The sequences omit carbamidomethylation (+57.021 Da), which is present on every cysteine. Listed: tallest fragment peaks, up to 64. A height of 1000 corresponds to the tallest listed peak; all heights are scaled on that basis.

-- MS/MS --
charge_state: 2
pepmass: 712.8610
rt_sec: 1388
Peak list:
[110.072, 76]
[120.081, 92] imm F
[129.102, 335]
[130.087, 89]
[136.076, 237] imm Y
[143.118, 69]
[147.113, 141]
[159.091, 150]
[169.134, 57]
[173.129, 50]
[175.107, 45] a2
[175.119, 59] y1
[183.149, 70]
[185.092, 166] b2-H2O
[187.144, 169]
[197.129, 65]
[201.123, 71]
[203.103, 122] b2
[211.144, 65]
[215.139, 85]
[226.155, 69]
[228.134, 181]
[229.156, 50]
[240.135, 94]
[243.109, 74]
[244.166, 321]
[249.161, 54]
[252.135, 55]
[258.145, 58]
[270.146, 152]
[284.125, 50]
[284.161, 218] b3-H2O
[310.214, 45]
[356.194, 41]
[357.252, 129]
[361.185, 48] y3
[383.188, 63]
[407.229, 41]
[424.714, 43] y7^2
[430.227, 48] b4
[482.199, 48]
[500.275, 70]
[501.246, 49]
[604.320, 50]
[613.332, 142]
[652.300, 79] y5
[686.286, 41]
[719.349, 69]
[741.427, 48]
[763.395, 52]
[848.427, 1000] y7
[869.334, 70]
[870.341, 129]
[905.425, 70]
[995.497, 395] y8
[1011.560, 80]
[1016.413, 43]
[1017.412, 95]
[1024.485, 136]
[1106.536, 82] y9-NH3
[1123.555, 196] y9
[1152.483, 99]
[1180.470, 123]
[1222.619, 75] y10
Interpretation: TTVQFPVYQGER
Match confidence: 99%
PTMs: none; Molecular formula: C64H97N17O20; Theoretical neutral mass: 1423.7096 Da; Error: -1.5 ppm; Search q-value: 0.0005; Neutral mass: 1423.707 Da

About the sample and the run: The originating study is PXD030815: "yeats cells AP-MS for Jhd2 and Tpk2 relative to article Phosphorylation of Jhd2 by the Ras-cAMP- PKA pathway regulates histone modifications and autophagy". Organism: Saccharomyces cerevisiae. Experimental condition: material: affinity-purified protein complexes from cell lysate; medium: YPD rich medium; time: grown to OD600 1.0; extract: anti-FLAG or IgG bead affinity purification, on-bead trypsin digest. Proteins were proteolysed with trypsin. The spectra come from Q Exactive HF, and fragmentation was by HCD.